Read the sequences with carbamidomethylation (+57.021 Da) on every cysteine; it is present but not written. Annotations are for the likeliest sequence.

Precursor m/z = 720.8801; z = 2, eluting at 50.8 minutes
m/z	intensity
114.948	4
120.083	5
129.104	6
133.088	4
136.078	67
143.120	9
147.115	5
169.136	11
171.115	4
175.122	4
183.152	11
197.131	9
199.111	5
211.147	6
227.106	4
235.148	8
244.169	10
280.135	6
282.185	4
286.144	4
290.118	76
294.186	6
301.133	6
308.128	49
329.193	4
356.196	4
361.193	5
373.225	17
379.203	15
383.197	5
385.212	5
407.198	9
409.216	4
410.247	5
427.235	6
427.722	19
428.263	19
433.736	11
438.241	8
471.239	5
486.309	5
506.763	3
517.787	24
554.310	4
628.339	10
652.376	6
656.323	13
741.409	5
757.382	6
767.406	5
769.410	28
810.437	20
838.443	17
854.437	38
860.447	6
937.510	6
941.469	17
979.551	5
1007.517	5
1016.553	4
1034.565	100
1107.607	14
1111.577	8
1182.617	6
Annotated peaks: y1 +K at 147.115 | y2 +F at 294.186 | y4 +SG at 438.241 | y6 +TI at 652.376 | y7 +D at 767.406 | y8 +A at 838.443 | y9 +V at 937.510 | y10 +P at 1034.565 | y10 2+ at 517.787 | b3 +GSY at 308.128 | b4 +V at 407.198 | y1-H2O at 129.104 | y10-H2O at 1016.553 | b3-H2O at 290.118 | a3 at 280.135 | a4 at 379.203 | internal-VA-CO at 143.120 | internal-VP-CO at 169.136 | internal-VA at 171.115 | internal-VP at 197.131 | internal-VAD at 286.144 | internal-PVAD at 383.197 | F immonium at 120.083 | Y immonium at 136.078
Sequence: GSYVPVADTISGFK (99%)
Modified residues: none
Matched intensity: 56%
From protein: ATP synthase subunit beta (atpD, A0A2X0QPK8)
Precursor neutral mass: 1439.746 Da
Residues the ladder does not order: G1-Y3, T9-I10, S11-G12
Looks chimeric with: YHLNQLPIAGLSPEAEPSPK [z=3] - y2 at 244.169 | b2 at 301.133 | y6 at 628.339 | b5 at 656.323 | y7 at 757.382 | b6 at 769.410 | y8 at 854.437 | y9 at 941.469 | b8 at 979.551 | b10 at 1107.607 | y11 at 1111.577 | y12 at 1182.617

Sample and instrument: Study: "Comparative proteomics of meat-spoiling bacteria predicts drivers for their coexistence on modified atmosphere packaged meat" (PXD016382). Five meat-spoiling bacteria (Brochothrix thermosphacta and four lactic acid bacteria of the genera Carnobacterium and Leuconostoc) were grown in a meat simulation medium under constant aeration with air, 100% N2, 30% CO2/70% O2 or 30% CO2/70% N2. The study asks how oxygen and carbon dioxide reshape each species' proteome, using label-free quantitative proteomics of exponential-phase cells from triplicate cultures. Sample details: material: bacterial cells; medium: meat simulation medium; time: exponential growth phase. Proteins were subjected to digestion with trypsin. How were the spectra acquired? On Q Exactive HF-X, using HCD.